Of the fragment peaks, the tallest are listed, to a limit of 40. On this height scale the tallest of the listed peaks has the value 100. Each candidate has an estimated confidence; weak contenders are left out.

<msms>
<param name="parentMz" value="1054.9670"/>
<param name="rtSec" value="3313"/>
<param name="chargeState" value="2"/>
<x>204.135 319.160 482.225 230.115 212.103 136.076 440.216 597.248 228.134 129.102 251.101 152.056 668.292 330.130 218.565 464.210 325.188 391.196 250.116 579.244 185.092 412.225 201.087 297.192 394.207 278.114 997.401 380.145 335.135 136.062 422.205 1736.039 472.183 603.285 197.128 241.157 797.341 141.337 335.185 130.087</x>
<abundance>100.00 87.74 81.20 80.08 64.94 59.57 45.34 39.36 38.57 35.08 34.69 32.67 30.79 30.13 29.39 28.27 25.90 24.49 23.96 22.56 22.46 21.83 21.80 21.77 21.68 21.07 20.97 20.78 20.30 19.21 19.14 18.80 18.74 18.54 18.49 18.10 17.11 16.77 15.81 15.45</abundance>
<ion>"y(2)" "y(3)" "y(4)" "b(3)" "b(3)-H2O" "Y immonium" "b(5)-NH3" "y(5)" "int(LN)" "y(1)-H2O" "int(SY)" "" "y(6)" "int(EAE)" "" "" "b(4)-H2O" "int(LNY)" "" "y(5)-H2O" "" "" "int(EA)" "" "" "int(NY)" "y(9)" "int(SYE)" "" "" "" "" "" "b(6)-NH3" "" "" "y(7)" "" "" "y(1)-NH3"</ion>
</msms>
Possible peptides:
1. GATLNYLSYEAEEADYN(deam)GK (good, 90%)
Modified residues: deamidation on N17 | Molecular formula: C92H133N21O36 | Mass error: -1.3 ppm | Share of listed intensity explained: 72% | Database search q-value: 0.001 | Residues the ladder does not order: G1-T3, L4-E10, A11-E12, G18-K19

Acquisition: Cleaved with trypsin. Instrument: Q Exactive HF.